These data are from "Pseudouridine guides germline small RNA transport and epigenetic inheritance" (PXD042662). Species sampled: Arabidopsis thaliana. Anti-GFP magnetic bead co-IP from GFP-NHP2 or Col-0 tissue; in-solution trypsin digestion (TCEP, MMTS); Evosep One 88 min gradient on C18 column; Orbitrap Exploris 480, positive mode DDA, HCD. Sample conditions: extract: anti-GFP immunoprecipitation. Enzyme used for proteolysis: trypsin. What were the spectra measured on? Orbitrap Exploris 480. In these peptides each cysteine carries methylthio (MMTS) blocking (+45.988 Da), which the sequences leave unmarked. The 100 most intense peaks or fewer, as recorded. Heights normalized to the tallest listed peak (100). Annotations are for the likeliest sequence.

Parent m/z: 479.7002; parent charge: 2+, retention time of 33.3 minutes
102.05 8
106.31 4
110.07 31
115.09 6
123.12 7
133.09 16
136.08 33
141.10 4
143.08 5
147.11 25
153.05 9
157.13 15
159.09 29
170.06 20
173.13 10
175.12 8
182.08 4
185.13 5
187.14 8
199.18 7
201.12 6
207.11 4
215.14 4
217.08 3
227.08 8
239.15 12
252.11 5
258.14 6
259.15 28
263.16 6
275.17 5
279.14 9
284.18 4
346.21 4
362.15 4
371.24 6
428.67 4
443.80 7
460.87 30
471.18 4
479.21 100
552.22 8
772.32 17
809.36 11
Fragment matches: y1 (147.11) | y2 (275.17) | y3 (346.21) | y5 (552.22) | y7 (772.32) | y2-NH3 (258.14) | immonium Y (136.08) | immonium W (159.09)
Peptide: WGYGCAQK
Confidence: firm
Lower-ranked matches: none found
Mass error: +2.2 ppm; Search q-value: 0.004; Observed mass: 957.386 Da